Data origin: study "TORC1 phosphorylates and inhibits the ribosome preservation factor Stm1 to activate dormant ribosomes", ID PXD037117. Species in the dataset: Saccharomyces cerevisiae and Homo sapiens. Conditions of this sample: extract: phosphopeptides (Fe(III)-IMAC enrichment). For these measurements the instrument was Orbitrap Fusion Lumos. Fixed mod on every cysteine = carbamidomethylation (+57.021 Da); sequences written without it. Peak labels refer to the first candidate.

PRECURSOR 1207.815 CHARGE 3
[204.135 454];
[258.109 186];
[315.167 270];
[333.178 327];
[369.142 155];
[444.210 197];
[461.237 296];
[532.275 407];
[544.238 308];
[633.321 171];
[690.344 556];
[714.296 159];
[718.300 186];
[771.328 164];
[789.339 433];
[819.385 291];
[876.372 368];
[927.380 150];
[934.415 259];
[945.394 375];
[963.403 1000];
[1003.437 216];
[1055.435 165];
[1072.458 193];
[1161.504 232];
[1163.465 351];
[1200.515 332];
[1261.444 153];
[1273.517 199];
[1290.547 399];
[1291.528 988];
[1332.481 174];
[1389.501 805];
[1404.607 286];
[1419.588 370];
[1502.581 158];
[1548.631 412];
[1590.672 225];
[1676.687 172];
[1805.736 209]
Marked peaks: 204.135: y2, 258.109: int. EQ, 315.167: b3, 333.178: y3, 444.210: y4-NH3, 461.237: y4, 532.275: y5, 544.238: b6, 633.321: y6, 690.344: y7, 714.296: int. PTEEEQ, 718.300: b8, 771.328: b9-H2O, 789.339: b9, 819.385: y8, 876.372: b10, 934.415: y9, 945.394: b11-H2O, 963.403: b11, 1003.437: y10-H3PO4, 1161.504: b13, 1163.465: y11-H3PO4, 1261.444: y11, 1273.517: b14-NH3, 1290.547: b14, 1291.528: y13-H3PO4, 1332.481: y12, 1389.501: y13, 1404.607: y14-H3PO4, 1419.588: b15, 1502.581: y14, 1548.631: b16, 1590.672: y16-H3PO4, 1676.687: b17, 1805.736: b18
Candidate peptides:
1. KEGGGDSSASSPTEEEQEQGEIGACS[Phospho]DEGTAQEGK - 0.99
PTMs: phosphorylation on S26
Molecular formula: C137H218N41O70PS
Share of listed intensity explained: 92%
Bond coverage: 24 of 34
Observed mass: 3620.423 Da
Stretches of unproven order: K1-G3, G4-D6, P12-T13, Q19-E21, C25-S26, G34-K35